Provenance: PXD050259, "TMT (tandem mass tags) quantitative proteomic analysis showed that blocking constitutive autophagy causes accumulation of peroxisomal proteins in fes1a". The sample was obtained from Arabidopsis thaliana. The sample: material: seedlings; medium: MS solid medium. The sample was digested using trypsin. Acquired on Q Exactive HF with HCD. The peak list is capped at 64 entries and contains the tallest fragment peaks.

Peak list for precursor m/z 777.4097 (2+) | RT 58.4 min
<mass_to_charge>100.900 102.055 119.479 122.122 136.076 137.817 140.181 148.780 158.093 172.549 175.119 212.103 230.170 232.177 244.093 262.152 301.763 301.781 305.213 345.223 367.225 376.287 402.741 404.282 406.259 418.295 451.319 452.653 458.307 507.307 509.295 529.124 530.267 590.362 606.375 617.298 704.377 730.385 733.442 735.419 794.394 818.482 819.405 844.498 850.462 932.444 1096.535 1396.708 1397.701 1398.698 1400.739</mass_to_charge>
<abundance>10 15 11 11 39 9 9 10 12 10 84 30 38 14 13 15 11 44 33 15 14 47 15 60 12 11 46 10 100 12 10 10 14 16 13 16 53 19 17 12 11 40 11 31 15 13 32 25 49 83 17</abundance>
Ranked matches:
1. [TMTpro]-TTVEDMDIAVR, probability 0.85
2. [TMTpro]-TTVEDMDLAVR, probability 0.10
Modifications: a TMTpro tag on the N-terminus | Molecular formula: C59[13C]7H113N15[15N]2O23S | Calculated monoisotopic mass: 1552.8091 Da | Mass error: -2.8 ppm | Backbone bonds with an ion: 8 of 10 | Precursor neutral mass: 1552.805 Da
Matched peaks (first sequence): imm E 102.06; y1-NH3 158.09; y1 175.12; tag ion 305.21; y3 345.22; b1 406.26; y4 458.31; b2 507.31; b3 606.38; y6 704.38; b4 735.42; y7 819.41; b5 850.46; b7 1096.54